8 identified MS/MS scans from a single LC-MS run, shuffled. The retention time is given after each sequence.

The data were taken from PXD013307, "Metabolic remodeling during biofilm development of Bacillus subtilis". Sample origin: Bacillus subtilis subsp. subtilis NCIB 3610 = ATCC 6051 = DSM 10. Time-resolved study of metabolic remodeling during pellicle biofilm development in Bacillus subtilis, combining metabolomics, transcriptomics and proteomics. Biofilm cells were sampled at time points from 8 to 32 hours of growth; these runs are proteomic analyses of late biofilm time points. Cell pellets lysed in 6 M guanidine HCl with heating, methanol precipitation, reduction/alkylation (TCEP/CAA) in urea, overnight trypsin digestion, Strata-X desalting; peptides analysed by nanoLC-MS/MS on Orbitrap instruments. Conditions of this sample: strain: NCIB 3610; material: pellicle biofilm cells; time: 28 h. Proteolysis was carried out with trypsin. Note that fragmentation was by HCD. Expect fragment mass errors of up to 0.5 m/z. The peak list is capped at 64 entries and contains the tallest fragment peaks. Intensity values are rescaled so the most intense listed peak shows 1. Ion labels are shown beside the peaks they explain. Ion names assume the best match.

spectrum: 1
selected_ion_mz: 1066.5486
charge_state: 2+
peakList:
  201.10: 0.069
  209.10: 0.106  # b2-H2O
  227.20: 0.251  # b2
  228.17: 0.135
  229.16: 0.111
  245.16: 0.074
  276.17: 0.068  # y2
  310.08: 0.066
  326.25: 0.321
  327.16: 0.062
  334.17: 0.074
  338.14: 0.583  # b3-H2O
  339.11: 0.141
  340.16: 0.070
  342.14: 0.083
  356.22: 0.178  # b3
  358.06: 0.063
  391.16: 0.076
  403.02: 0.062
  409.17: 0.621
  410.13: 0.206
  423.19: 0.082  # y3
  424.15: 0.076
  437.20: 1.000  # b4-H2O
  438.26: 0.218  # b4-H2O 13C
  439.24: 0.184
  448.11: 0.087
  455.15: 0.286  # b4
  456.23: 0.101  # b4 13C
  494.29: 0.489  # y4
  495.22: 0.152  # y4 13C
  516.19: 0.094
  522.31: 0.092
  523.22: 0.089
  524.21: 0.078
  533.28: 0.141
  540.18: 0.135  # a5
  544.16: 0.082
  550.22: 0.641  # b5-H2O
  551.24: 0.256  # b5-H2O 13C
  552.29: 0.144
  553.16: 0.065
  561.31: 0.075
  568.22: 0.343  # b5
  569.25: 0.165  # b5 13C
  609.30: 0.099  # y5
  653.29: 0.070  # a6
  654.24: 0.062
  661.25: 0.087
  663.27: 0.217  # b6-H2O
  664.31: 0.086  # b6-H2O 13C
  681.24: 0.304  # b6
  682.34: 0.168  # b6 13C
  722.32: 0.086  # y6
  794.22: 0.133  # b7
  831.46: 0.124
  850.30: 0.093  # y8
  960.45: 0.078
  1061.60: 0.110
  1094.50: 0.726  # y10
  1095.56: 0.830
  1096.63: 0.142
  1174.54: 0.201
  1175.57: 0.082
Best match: EPEVLLLDEPFGALDAFTR
Confidence: very strong, 99%
Lower-ranked matches: -
RT: 69.3 min

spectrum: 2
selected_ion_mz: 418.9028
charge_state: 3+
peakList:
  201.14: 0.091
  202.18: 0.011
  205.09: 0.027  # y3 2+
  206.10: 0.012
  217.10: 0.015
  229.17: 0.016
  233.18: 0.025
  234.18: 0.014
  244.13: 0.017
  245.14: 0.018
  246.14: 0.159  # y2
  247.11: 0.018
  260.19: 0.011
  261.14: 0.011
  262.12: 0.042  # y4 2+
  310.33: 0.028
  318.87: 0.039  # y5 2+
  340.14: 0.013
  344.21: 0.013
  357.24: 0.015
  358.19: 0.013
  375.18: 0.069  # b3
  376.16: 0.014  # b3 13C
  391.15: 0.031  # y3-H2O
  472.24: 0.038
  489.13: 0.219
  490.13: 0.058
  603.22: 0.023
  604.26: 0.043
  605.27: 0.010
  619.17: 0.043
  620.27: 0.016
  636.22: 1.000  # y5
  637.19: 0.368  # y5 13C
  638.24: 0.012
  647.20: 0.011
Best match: FVQLMLNYVK
Confidence: very strong, 99%
Lower-ranked matches: -
RT: 27.3 min

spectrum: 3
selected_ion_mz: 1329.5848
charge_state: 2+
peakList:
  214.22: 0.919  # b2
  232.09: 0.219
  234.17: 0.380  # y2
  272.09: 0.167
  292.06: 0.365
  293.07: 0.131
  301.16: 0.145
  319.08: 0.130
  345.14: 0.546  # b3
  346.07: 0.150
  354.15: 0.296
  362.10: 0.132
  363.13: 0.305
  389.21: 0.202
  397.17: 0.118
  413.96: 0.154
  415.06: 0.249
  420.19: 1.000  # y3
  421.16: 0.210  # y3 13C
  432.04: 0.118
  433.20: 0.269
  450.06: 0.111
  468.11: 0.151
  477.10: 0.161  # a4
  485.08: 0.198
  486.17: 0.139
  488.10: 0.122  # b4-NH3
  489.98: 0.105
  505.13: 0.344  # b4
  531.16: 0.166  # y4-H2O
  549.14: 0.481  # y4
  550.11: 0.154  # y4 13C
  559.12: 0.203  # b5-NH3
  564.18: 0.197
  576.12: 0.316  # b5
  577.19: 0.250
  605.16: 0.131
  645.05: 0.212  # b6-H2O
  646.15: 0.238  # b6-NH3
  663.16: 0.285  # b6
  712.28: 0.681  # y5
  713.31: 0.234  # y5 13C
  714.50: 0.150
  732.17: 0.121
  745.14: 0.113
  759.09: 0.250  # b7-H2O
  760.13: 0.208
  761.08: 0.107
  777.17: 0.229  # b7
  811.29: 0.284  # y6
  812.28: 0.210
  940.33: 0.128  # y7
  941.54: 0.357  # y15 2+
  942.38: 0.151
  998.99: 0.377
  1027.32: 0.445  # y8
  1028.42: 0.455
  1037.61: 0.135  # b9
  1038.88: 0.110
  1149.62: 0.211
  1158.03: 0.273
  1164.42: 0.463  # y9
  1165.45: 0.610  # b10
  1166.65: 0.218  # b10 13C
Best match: NVMC(+57.02)ASNPYQSEIHSEVYEWSK
Confidence: very strong, 99%
Lower-ranked matches: -
RT: 41.6 min

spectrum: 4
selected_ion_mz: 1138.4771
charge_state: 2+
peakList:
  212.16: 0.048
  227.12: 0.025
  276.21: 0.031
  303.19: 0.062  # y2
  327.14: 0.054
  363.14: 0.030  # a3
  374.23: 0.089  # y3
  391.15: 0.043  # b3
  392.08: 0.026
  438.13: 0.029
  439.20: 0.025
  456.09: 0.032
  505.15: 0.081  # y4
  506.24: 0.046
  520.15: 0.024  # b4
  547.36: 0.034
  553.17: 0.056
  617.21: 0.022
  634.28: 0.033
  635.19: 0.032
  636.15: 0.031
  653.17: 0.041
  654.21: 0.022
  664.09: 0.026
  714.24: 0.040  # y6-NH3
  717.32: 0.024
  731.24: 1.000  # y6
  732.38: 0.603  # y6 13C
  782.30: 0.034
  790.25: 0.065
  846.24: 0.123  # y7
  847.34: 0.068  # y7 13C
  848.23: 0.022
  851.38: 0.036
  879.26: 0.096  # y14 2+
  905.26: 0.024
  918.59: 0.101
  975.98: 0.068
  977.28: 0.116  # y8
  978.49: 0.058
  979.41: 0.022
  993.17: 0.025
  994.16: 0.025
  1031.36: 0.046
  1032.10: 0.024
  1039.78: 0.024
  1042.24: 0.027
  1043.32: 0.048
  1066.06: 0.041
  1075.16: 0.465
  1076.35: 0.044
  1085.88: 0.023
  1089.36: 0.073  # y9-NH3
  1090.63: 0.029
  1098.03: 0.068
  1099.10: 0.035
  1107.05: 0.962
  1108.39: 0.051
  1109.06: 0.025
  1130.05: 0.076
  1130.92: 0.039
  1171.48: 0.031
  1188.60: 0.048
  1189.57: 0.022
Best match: KM(+15.99)DENM(+15.99)EFLEMDPEMAQR
Confidence: strong, 90%
Lower-ranked matches: KM(+15.99)DENMEFLEM(+15.99)DPEMAQR, very weak, 10%
RT: 39.1 min

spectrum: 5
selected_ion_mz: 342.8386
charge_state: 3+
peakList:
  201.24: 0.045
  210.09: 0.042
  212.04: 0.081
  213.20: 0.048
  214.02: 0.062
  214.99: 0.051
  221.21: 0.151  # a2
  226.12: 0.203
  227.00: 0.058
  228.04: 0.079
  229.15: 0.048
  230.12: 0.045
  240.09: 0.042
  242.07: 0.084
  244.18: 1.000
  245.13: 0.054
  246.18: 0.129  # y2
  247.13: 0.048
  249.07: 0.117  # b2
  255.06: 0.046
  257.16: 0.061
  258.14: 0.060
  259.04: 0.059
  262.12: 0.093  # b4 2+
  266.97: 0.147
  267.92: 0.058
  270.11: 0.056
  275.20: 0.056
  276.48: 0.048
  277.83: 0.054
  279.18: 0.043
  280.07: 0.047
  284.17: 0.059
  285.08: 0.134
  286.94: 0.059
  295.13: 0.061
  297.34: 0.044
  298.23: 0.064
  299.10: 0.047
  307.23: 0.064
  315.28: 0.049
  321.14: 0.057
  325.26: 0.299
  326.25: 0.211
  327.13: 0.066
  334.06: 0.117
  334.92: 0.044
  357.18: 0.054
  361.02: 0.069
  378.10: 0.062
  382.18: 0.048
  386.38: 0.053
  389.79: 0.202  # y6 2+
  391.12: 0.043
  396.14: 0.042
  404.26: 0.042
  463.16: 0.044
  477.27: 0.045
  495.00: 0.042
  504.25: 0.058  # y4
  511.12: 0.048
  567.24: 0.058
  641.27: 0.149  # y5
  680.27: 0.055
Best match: TFHHEEVK
Confidence: very strong, 99%
Lower-ranked matches: -
RT: 16.0 min

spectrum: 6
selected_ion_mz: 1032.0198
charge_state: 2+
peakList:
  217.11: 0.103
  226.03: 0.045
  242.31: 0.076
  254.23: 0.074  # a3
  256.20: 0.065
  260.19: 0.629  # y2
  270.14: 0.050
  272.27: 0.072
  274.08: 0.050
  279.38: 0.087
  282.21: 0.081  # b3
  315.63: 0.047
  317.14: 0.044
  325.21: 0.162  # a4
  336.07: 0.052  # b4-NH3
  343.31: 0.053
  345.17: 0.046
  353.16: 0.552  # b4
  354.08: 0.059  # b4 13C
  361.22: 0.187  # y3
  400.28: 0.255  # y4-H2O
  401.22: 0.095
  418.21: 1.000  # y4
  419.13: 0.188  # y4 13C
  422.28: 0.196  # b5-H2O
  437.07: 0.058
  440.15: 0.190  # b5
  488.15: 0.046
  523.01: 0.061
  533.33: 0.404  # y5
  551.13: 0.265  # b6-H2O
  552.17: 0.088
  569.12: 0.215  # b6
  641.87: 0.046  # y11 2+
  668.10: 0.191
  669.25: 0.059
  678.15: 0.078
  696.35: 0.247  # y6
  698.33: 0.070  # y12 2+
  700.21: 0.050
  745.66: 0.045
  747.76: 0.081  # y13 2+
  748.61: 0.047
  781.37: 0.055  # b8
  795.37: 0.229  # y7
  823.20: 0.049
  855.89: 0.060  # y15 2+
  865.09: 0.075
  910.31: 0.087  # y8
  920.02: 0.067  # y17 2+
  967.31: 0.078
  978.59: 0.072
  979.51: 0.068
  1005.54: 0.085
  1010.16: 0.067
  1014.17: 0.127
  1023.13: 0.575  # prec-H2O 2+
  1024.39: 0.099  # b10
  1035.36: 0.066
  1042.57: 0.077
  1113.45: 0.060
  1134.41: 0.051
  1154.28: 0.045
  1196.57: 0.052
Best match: (-17.03)-QLGASEVISREDVYDGTLK
Confidence: very strong, 99%
Lower-ranked matches: -
RT: 45.0 min

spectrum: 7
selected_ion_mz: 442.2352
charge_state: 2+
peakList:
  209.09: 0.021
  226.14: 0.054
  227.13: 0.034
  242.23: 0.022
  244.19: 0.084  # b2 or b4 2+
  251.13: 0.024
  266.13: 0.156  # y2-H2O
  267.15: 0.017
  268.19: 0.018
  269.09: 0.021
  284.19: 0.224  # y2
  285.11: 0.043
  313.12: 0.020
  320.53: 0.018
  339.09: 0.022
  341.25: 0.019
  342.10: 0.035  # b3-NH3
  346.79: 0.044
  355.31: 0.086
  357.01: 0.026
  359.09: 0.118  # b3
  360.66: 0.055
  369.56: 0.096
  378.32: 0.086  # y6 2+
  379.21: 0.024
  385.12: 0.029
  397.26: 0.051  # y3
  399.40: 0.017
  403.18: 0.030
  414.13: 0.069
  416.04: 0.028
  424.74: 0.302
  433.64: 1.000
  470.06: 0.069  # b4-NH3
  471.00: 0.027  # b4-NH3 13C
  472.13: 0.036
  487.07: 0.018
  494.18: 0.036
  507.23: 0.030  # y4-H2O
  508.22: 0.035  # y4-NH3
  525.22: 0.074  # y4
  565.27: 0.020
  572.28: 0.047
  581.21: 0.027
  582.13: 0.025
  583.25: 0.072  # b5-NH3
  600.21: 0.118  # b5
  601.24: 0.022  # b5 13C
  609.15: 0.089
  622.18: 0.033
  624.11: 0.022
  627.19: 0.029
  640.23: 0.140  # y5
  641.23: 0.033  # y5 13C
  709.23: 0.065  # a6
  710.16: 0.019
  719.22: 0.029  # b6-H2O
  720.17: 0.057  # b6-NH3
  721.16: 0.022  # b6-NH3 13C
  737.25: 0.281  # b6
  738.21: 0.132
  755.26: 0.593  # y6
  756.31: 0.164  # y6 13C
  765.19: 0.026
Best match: KDDQIHK
Confidence: very strong, 99%
Lower-ranked matches: -
RT: 13.9 min

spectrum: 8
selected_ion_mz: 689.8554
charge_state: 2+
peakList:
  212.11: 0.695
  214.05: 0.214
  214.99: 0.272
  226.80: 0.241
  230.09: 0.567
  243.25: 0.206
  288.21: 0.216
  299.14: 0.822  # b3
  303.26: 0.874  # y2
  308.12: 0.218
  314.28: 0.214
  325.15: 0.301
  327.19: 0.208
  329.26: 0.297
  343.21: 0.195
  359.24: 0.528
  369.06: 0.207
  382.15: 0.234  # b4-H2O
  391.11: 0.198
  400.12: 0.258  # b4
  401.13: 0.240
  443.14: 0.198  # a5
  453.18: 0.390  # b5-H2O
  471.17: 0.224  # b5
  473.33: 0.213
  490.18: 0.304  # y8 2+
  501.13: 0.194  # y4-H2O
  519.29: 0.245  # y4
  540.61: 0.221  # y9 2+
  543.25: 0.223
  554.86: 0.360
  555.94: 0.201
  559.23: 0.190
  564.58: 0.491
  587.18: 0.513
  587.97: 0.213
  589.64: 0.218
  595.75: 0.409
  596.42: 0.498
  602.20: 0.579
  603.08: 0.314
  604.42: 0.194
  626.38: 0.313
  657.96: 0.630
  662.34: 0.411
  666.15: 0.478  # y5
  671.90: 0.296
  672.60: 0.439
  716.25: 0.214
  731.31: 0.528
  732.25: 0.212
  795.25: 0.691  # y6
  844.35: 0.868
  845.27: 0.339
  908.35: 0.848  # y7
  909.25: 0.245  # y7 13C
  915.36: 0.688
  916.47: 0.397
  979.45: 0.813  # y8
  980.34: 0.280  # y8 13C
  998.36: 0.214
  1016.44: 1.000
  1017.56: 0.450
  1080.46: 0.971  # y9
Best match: GIQTALEM(+15.99)TDRK
Confidence: very strong, 99%
Lower-ranked matches: -
RT: 25.7 min